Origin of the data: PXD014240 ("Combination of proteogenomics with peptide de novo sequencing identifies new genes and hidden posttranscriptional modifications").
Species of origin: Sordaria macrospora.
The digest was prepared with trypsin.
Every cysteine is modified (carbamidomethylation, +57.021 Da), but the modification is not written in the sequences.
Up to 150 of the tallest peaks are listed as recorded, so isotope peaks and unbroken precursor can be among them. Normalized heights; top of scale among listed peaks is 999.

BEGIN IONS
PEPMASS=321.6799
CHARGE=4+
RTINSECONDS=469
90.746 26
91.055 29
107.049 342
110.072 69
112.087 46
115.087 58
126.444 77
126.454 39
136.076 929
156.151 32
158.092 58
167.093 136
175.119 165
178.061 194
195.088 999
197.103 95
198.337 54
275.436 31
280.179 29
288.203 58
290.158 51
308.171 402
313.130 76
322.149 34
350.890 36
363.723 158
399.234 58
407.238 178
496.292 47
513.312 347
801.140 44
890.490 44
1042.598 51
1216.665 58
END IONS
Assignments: y1 = 175.119 | y2 = 288.203 | y4 = 513.312 | y6²⁺ = 363.723 | y7²⁺ = 407.238 | b2 = 195.088 | b3 = 308.171 | y1-NH3 = 158.092 | y3-NH3 = 399.234 | y4-NH3 = 496.292 | b3-H2O = 290.158 | a2 = 167.093 | a3 = 280.179 | imm. H = 110.072 | imm. R-NH3 = 112.087 | imm. Y = 136.076
ID: GHIYSGRPQIR
P(correct): 99%
Other contenders: -
Calculated mass: 1282.6895 Da | Precursor mass error: +0.8 ppm | Share of listed intensity explained: 74% | Backbone bonds with an ion: 7 of 10 | Organism: Sordaria macrospora